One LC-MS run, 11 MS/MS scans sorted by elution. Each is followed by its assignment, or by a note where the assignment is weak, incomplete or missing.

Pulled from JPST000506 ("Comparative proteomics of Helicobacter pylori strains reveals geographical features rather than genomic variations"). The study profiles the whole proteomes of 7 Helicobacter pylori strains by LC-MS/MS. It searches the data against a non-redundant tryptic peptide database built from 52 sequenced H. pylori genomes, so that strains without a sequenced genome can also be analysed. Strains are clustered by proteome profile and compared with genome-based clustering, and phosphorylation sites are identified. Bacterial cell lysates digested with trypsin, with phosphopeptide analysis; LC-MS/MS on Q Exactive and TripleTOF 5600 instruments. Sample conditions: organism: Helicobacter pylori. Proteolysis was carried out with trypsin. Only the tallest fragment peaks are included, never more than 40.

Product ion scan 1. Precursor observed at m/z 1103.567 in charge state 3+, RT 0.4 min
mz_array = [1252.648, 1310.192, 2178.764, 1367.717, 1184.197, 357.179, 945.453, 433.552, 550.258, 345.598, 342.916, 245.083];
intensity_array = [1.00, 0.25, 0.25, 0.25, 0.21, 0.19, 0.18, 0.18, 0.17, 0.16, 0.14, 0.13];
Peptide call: none found
Observed mass: 3307.679 Da

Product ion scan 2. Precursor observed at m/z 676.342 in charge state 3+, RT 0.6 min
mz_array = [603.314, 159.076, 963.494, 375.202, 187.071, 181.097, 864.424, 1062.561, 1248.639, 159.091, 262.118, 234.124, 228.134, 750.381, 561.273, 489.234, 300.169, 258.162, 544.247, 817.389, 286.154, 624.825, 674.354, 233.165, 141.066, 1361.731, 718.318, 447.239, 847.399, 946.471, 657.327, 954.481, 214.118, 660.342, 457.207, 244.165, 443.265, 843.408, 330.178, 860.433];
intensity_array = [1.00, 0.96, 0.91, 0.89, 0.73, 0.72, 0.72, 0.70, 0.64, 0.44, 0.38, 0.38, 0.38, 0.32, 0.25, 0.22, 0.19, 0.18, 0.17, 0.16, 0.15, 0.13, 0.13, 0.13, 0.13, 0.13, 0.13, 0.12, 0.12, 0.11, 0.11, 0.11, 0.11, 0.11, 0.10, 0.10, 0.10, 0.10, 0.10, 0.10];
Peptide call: DALNFLWVVNFPM(cam)FEK [very low]; DALNFLWVVNFPMFE(cam)K [very low]
Observed mass: 2026.004 Da
Annotation for the leading candidate: 159.076 -> a2, 159.091 -> Imm-W, 187.071 -> b2, 375.202 -> internal LNF, 447.239 -> internal FLW, 544.247 -> b5-17, 561.273 -> b5, 657.327 -> b6-17, 674.354 -> b6, 843.408 -> b7-17, 860.433 -> b7, 864.424 -> y13^2+

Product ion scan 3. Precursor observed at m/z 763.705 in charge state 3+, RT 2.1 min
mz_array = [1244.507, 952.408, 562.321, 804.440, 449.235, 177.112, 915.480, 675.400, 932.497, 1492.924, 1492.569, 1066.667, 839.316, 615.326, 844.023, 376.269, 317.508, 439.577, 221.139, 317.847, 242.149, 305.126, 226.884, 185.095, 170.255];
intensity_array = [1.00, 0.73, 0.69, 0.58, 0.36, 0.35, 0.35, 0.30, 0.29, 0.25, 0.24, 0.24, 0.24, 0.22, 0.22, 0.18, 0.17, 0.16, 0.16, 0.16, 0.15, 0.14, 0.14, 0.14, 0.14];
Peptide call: DDNIDHEIYELQEILTNSK [high]
PTMs: none | Monoisotopic mass: 2288.0808 Da | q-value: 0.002 | Observed mass: 2288.093 Da | Stretches of unproven order: D1-E7, Y9-E10, T16-K19
Annotation: 242.149 -> internal LQ, 449.235 -> y4, 562.321 -> y5, 675.400 -> y6, 804.440 -> y7, 839.316 -> b7, 915.480 -> y8-17, 932.497 -> y8, 952.408 -> b8, 1244.507 -> b10

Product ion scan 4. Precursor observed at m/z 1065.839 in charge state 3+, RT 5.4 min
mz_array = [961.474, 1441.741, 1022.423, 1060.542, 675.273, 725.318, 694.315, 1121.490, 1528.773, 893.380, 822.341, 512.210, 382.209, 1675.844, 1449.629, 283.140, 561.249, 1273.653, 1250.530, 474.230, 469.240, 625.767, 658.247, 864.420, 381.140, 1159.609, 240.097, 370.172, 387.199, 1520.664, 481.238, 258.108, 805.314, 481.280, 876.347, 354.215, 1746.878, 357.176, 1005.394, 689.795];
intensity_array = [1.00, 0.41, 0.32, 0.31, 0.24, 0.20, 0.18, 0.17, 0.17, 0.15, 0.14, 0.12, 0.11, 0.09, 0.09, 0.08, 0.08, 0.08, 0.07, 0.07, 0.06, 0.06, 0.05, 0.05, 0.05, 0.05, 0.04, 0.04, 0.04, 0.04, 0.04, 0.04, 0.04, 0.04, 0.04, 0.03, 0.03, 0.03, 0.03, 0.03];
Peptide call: (cam)-NPENYFAEVEQAAFSPANVVPGIGYSPDR [low]; NPE(cam)NYFAEVEQAAFSPANVVPGIGYSPDR [very low]
Observed mass: 3194.495 Da
Annotation for the leading candidate: 240.097 -> internal EQ-18, 258.108 -> internal EQ, 283.140 -> internal PAN, 357.176 -> internal VEQ, 370.172 -> a3, 381.140 -> b3-17, 382.209 -> internal PANV, 387.199 -> y3, 474.230 -> y4, 481.238 -> y9^2+, 481.280 -> internal PANVV, 512.210 -> b4, 658.247 -> b5-17, 675.273 -> b5, 694.315 -> y6, 805.314 -> b6-17, 822.341 -> b6, 864.420 -> y8, 876.347 -> b7-17, 893.380 -> b7, 961.474 -> y9, 1005.394 -> b8-17, 1022.423 -> b8, 1060.542 -> y10, 1121.490 -> b9, 1159.609 -> y11, 1250.530 -> b10, 1273.653 -> y12, 1441.741 -> y14, 1449.629 -> b12, 1520.664 -> b13, 1528.773 -> y15, 1675.844 -> y16, 1746.878 -> y17

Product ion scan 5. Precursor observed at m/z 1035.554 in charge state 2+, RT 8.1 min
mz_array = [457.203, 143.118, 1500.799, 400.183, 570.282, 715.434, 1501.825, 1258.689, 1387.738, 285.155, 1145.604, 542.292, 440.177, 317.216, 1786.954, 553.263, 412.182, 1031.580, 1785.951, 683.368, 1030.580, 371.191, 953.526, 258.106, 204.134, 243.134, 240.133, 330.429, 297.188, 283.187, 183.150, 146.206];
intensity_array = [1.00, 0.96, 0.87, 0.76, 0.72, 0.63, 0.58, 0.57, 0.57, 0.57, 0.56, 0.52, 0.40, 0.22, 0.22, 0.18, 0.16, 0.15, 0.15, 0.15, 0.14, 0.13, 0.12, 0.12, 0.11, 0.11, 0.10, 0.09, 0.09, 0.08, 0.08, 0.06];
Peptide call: (cam)-INDGILELDESVGELVLGK [low]
Observed mass: 2069.093 Da
Annotation: 143.118 -> a1, 204.134 -> y2, 243.134 -> internal LE, 285.155 -> b2, 317.216 -> y3, 400.183 -> b3, 440.177 -> b4-17, 457.203 -> b4, 542.292 -> a5, 553.263 -> b5-17, 570.282 -> b5, 683.368 -> b6, 715.434 -> y7, 1030.580 -> y10, 1031.580 -> y10 isotope, 1145.604 -> y11, 1258.689 -> y12, 1387.738 -> y13, 1500.799 -> y14, 1501.825 -> y14 isotope, 1785.951 -> y17, 1786.954 -> y17 isotope

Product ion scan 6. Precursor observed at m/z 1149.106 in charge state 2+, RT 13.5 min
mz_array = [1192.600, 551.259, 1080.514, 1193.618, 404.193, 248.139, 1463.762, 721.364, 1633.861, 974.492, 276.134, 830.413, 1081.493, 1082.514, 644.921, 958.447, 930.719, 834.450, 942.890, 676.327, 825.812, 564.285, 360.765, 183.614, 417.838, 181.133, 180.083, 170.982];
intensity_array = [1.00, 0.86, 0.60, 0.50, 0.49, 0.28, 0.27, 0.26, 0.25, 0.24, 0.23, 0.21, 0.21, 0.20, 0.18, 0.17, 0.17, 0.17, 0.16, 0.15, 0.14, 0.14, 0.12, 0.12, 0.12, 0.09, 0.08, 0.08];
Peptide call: (cam)-AFQFLGLSALPTFIC(cam)NDVVK [low]
Observed mass: 2296.197 Da
Annotation: 248.139 -> a2, 276.134 -> b2, 404.193 -> b3, 551.259 -> b4, 721.364 -> b6, 830.413 -> y7-17, 834.450 -> b7, 1192.600 -> y10, 1193.618 -> y10 isotope, 1463.762 -> y13, 1633.861 -> y15

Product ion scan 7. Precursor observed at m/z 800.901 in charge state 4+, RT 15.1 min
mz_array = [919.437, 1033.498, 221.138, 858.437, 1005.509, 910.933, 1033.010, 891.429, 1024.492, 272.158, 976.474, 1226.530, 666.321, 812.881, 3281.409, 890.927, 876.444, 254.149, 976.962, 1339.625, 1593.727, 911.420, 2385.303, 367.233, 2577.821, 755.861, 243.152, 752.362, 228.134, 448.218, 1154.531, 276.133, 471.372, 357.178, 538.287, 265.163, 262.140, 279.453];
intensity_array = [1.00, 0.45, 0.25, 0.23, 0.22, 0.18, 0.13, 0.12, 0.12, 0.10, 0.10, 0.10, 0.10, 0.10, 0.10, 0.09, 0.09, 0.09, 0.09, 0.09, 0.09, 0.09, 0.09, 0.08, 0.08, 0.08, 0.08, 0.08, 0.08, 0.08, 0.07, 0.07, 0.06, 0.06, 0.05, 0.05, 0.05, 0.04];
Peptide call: VATLTDFGAFLNLGGVDGLLHNH(cam)DAFWDK [very low]; VATLTDFGAFLNLGGVDGLLH(cam)NHDAFWDK [very low]
Observed mass: 3199.575 Da
Annotation for the leading candidate: 228.134 -> internal LN, 254.149 -> b3-18, 262.140 -> y2, 272.158 -> b3, 276.133 -> internal FGA, 367.233 -> b4-18, 448.218 -> y3, 666.321 -> y5, 812.881 -> y13^2+, 858.437 -> b9-18, 876.444 -> b9, 890.927 -> y15^2+, 891.429 -> y15^2+ isotope, 910.933 -> y16-17^2+, 911.420 -> y16-17^2+ isotope, 919.437 -> y16^2+, 1005.509 -> b10-18, 1024.492 -> y18-17^2+, 1033.010 -> y18^2+, 1226.530 -> y9, 1339.625 -> y10

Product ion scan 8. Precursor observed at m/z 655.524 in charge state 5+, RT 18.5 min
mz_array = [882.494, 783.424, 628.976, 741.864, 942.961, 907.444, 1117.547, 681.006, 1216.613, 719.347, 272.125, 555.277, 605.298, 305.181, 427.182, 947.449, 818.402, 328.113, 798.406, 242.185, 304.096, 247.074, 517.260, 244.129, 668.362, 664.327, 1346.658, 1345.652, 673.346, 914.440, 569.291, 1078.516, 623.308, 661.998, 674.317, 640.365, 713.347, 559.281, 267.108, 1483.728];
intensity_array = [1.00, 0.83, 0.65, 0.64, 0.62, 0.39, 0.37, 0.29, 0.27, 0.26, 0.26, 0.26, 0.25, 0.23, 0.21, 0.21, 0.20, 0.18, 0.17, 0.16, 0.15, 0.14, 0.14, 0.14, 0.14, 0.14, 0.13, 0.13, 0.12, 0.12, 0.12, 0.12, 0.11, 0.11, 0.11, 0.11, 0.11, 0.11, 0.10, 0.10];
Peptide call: SFPMAIGNIMKTLGYKNN(deam)FYYGGSGIWNK selected as M+1 [very low]; SFPMAIGNIMKTLGYKN(deam)NFYYGGSGIWNK selected as M+1 [very low]; SFPMAIGN(deam)IMKTLGYKNNFYYGGSGIWNK selected as M+1 [very low]
Observed mass: 3272.584 Da (M+1 peak)
Annotation for the leading candidate: 244.129 -> y2-17, 818.402 -> b8, 914.440 -> b9-17

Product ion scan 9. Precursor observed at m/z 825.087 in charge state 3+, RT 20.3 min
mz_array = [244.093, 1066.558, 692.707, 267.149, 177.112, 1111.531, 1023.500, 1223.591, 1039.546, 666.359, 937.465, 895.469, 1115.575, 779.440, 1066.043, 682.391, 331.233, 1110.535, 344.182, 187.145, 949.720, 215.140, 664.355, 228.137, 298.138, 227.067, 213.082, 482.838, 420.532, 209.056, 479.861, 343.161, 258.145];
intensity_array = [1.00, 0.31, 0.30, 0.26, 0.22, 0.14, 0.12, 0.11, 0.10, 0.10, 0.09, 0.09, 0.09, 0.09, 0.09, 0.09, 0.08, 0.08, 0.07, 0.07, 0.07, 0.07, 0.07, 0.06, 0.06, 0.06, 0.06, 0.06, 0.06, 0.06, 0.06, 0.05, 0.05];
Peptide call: DQVSGLLH(cam)TIELSSDDVFEAIK [very low]; DQVSGLLHTIE(cam)LSSDDVFEAIK [very low]
Observed mass: 2472.239 Da
Annotation for the leading candidate: 187.145 -> internal TI-28, 215.140 -> internal TI, 227.067 -> b2-17, 228.137 -> internal QV, 244.093 -> b2, 258.145 -> internal SGL, 331.233 -> y3, 343.161 -> b3, 344.182 -> internal TIE, 937.465 -> y16^2+, 1023.500 -> y9, 1066.043 -> y19^2+, 1110.535 -> y10, 1115.575 -> y20^2+, 1223.591 -> y11

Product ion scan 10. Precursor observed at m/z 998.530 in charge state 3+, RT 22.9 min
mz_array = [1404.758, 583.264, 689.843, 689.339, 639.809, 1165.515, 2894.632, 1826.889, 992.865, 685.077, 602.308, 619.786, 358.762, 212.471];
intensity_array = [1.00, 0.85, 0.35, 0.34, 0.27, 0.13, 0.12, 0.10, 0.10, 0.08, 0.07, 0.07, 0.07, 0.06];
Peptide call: not identified
Observed mass: 2992.568 Da

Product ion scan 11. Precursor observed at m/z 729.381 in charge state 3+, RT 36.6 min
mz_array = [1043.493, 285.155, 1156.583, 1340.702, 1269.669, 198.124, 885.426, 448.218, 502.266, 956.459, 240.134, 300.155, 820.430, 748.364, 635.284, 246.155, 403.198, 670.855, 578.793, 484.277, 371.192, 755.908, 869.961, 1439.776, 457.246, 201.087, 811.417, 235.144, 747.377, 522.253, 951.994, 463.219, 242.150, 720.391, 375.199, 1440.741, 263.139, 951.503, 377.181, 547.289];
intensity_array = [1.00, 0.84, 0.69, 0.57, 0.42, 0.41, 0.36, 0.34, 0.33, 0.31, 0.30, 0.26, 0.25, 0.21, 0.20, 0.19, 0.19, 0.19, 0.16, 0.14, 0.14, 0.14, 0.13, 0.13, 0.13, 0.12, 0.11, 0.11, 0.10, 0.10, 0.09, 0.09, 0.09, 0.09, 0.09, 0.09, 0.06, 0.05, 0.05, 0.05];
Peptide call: (cam)-LNYVEAVALISAHIMEEAR [low]
Observed mass: 2185.121 Da
Annotation: 201.087 -> internal EA, 235.144 -> internal YV-28, 242.150 -> internal AVA, 246.155 -> y2, 263.139 -> internal YV, 285.155 -> b2, 300.155 -> internal VEA, 371.192 -> internal EAVA, 375.199 -> y3, 377.181 -> internal NYV, 448.218 -> b3, 463.219 -> internal YVEA, 522.253 -> y9^2+, 547.289 -> b4, 578.793 -> y10^2+, 635.284 -> y5, 670.855 -> y12^2+, 720.391 -> y13^2+, 747.377 -> b6, 748.364 -> y6, 755.908 -> y14^2+, 811.417 -> y15-18^2+, 820.430 -> y15^2+, 869.961 -> y16^2+, 885.426 -> y7, 951.503 -> y17^2+, 951.994 -> y17^2+ isotope, 956.459 -> y8, 1043.493 -> y9, 1156.583 -> y10, 1269.669 -> y11, 1340.702 -> y12, 1439.776 -> y13